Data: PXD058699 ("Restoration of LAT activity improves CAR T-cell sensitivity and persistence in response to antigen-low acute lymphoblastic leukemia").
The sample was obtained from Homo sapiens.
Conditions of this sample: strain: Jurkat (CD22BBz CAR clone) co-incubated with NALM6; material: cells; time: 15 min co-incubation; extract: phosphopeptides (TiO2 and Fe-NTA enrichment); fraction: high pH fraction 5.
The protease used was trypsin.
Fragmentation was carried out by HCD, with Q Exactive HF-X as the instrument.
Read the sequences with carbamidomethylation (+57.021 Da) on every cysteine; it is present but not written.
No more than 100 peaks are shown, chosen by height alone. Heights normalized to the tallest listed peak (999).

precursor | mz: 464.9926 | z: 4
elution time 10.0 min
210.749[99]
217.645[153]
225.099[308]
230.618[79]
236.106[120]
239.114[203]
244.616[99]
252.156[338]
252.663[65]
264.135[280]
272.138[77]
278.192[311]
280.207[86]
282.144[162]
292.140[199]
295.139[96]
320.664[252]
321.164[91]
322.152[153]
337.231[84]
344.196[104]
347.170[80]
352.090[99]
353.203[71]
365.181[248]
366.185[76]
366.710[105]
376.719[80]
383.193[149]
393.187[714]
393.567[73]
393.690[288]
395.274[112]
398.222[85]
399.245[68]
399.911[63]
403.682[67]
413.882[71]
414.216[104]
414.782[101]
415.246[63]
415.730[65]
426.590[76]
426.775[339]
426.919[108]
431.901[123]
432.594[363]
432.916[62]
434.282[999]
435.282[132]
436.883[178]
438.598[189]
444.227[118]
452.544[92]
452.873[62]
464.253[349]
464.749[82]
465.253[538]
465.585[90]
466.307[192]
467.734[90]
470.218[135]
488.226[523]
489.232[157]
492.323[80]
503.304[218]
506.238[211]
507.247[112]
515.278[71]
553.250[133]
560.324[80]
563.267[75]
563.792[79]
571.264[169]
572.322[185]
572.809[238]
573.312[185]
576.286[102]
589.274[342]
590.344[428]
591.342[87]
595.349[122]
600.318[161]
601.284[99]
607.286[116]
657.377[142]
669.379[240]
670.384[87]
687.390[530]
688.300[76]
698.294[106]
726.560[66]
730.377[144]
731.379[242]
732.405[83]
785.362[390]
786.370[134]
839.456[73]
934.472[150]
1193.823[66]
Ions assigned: 239.114 (b_2), 366.710 (y_6++), 395.274 (y_3), 467.734 (y_8++), 488.226 (b_13+++), 515.278 (y_9-H2O++), 563.267 (b_10++), 563.792 (y_10-H2O++), 572.809 (y_10++), 573.312 (y_10++ iso1), 576.286 (b_5), 595.349 (y_5), 732.405 (y_6), 934.472 (y_8)
Interpretation: THVTHHPISDHEATLR(+6.02) [0.30]; THVTHHPLSDHEATLR(+6.02) [0.30]
The I/L forms fit the peaks equally well.
Neutral mass: 1855.941 Da